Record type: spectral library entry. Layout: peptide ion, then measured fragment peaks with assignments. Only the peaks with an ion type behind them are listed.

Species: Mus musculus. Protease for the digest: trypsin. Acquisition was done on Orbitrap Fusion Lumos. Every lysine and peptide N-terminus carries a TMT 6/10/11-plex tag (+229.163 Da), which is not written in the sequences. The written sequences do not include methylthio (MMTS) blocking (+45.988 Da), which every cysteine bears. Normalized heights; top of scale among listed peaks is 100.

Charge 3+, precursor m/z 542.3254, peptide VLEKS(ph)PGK
230.170 (13) <intact tag>
301.244 (3) <a1>
329.238 (4) <b1>
376.275 (4) <y1>
442.322 (2) <b2>
464.815 (4) <b4²⁺>
478.818 (2) <y5-H3PO4²⁺>
499.325 (25) <b5-H3PO4²⁺>
509.666 (100) <prec-H3PO4³⁺>
530.349 (18) <y3>
536.322 (6) <prec-H2O³⁺>
571.364 (2) <b3>
599.880 (3) <y7-H3PO4²⁺>
ID confidence: almost certain